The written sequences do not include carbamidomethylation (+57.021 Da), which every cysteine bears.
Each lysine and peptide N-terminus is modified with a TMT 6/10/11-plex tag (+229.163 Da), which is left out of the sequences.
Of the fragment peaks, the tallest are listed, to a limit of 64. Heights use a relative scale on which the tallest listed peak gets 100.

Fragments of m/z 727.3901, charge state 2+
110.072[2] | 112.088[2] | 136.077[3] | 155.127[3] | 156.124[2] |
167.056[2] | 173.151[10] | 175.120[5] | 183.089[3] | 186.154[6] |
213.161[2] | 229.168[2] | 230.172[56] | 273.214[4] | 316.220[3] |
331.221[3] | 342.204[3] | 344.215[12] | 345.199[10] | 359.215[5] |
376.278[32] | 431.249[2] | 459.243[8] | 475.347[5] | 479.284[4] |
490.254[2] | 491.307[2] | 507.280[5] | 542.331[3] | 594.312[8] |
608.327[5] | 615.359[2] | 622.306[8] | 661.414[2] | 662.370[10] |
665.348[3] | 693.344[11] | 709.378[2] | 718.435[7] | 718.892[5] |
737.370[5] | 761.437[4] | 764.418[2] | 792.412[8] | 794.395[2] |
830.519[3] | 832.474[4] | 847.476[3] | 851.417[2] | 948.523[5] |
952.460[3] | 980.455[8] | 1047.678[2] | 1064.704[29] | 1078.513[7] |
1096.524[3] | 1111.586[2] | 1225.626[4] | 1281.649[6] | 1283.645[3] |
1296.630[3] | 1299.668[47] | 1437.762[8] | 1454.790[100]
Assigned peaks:
ion	m/z
Y immonium	136.08
cleaved tag	230.17
b1	345.20
y1	376.28
a2	431.25
b2	459.24
y2	491.31
a3	594.31
b3	622.31
y4	662.37
a4	665.35
b4	693.34
y5	761.44
a5	764.42
b5	792.41
y6	832.47
b8	1078.51
Peptide call: DNYAVGNDK 99%
Modified residues: only the fixed ones
Elemental formula: C57[13C]8H102N14[15N]2O21
Precursor mass error: +2.9 ppm
Backbone bonds with an ion: 7 of 8
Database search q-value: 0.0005
Source protein: Phosphoribosylaminoimidazole-succinocarboxamide synthase (purC, Q0KE53)
Position in protein: 23-31
Observed mass: 1452.766 Da

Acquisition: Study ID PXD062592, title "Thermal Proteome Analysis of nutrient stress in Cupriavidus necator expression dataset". In terms of species, the sample is from Cupriavidus necator H16. Recorded for this sample: strain: H16; material: cells. The protein sample was treated with trypsin for digestion. The experiment used Q Exactive as its mass spectrometer. Processing: isotope clusters collapsed and converted to charge 1; other peaks left as measured.